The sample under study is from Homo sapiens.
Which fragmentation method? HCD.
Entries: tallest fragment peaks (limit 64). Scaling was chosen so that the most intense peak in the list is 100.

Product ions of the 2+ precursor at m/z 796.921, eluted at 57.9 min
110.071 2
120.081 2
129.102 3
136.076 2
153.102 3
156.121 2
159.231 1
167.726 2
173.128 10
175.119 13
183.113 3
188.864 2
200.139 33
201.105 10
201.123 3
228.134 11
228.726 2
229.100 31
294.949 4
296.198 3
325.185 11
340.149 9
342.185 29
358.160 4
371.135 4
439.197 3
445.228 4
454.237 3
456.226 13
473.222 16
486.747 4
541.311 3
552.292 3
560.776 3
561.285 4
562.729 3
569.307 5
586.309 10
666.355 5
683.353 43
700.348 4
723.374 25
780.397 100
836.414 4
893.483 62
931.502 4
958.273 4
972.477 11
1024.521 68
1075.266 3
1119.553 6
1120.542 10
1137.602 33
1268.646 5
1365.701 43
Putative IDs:
* NLPMLMLGGGGYTIR (prob. 99%)
Chemical formula: C70H117N19O19S2
Calculated mass: 1591.8215 Da
Share of listed intensity explained: 82%
Neutral mass: 1591.827 Da
Peak assignments: 136.08 (immonium Y) | 175.12 (y1) | 200.14 (a2) | 201.11 (internal-PM-CO) | 228.13 (b2) | 229.10 (internal-PM) | 325.19 (b3) | 342.19 (internal-LPM) | 439.20 (b4-NH3) | 456.23 (b4) | 473.22 (internal-PMLM) | 541.31 (a5) | 569.31 (b5) | 586.31 (internal-PMLML) | 666.36 (y6) | 683.35 (y13 2+) | 700.35 (b6) | 723.37 (y7) | 780.40 (y8) | 893.48 (y9) | 1024.52 (y10) | 1137.60 (y11) | 1268.65 (y12) | 1365.70 (y13)